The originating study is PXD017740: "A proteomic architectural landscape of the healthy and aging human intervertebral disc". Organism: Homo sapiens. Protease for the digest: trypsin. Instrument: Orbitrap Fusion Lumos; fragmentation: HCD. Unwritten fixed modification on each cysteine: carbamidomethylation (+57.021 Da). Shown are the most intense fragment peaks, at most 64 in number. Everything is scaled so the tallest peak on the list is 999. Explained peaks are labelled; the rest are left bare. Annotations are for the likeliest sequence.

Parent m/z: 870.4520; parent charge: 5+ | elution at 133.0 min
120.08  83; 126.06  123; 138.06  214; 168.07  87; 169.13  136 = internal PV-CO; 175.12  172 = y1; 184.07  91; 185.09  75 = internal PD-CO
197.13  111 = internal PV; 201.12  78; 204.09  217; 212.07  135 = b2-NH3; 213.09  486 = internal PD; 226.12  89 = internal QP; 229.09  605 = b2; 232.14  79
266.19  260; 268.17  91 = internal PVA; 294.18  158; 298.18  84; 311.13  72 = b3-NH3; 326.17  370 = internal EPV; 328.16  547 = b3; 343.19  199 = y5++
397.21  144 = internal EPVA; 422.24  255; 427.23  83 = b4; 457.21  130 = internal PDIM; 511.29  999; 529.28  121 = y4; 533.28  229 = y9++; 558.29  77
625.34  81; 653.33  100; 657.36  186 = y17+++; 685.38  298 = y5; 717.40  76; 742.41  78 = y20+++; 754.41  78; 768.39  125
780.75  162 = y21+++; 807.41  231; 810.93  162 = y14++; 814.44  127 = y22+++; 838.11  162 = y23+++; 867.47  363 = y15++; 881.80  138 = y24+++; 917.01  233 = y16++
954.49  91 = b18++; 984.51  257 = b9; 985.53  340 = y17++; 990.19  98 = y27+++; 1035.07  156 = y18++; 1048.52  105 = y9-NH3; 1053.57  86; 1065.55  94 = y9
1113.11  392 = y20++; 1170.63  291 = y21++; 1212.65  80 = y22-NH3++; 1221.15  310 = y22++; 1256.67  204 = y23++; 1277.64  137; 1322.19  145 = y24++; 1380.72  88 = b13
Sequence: NNVVSVNKEPVAEPDIMATN[Deamidated]GVVHVITNVLQPPAN[Deamidated]RPQER
Confidence: 90%
Chemical formula: C187H307N55O62S
Calculated monoisotopic mass: 4347.2281 Da
Share of listed intensity explained: 69%
Bond coverage: 19 of 39
Protein match: Transforming growth factor-beta-induced protein ig-h3 (TGFBI, Q15582)
Residues: 603-642